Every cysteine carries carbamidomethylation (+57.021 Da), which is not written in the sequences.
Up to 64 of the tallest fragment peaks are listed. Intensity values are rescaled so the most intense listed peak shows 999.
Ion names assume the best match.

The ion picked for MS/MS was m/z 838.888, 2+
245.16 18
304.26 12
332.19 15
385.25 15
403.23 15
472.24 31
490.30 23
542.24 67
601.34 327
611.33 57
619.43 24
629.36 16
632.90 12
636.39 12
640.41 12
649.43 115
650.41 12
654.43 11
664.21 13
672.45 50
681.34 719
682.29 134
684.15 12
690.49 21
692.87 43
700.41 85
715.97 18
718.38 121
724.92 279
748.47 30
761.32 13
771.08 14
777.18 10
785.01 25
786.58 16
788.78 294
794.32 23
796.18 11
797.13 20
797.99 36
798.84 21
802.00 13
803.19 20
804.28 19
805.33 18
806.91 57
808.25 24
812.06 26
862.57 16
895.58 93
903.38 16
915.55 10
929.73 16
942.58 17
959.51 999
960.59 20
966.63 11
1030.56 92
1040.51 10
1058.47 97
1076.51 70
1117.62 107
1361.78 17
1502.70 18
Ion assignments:
y2+ +ER	304.26
y5+ +PSI	601.34
y6+ +M(+15.99)	748.47
y8+ +PN	959.51
y9+ +A	1030.56
y10+ +S	1117.62
y12++ +PM(+15.99)	681.34
y13++ +S	724.92
b7+	718.38
b10+ +PNM(+15.99)	1076.51
b14+	1502.70
y12-H2O++	672.45
b5-H2O+	542.24
b7-H2O+	700.41
b10-H2O+	1058.47
a6+	619.43
a7+	690.49
y8+ M+1	960.59
Hits:
* EVSPM(+15.99)SAPNM(+15.99)PSIER | 99%
Elemental formula: C68H113N19O26S2
Theoretical neutral mass: 1675.7546 Da
Bond coverage: 9 of 14
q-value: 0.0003

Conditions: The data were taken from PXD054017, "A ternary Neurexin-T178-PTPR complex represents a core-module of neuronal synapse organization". The study covers Mus musculus and Rattus norvegicus. Sample details: material: brain membrane fraction; treatment: affinity purification with anti-CAC1E; method: Orbitrap Elite, CID top10. Enzyme used for proteolysis: trypsin. For these spectra the fragmentation method was CID. The fragment scans are low resolution (about ±0.5 m/z).